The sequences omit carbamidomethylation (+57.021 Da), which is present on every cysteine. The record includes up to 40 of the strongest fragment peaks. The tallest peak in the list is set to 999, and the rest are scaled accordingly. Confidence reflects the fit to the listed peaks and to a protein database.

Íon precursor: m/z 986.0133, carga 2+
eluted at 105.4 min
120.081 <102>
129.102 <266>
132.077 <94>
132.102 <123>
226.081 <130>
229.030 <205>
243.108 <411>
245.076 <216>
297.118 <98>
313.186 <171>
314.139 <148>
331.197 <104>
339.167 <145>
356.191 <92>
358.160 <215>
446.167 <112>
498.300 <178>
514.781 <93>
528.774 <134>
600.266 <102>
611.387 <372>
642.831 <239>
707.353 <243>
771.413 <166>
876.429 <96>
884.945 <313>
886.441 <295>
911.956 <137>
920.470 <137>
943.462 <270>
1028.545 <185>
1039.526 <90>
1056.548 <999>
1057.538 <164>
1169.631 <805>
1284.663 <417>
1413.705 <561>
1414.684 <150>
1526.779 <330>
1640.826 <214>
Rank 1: KALNALCDGLIDELNQAL [confident]
Mods: only the fixed ones
Monoisotopic mass: 1970.0143 Da
Share of listed intensity explained: 82%
Cleavages seen: 13 of 17
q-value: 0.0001
Source protein: Enoyl-CoA hydratase, mitochondrial (ECHS1, P30084)
Residues: 56-73
Protein's organism: Homo sapiens
Residues whose order the peaks leave open: K1-A5
Assignments: 132.102 -> y1 | 243.108 -> int(NQ) | 245.076 -> int(DE) | 313.186 -> y3-H2O | 331.197 -> y3 | 356.191 -> int(LNQ) | 358.160 -> int(IDE) | 446.167 -> int(LCDG) | 498.300 -> b5 | 528.774 -> b10^2 | 611.387 -> b6 | 642.831 -> b12^2 | 707.353 -> b13^2 | 771.413 -> b7 | 876.429 -> b16-NH3^2 | 884.945 -> b16^2 | 886.441 -> b8 | 911.956 -> b17-NH3^2 | 920.470 -> b17^2 | 943.462 -> b9 | 1028.545 -> y9 | 1039.526 -> b10-NH3 | 1056.548 -> b10 | 1169.631 -> b11 | 1284.663 -> b12 | 1413.705 -> b13 | 1526.779 -> b14 | 1640.826 -> b15

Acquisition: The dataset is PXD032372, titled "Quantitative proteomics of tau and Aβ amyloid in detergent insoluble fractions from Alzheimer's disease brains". Biological source: Homo sapiens. Sample conditions: material: frontal cortex; clinical group: Alzheimer's disease. Protein digestion was performed with Lys-N. Measured on Orbitrap Eclipse (HCD).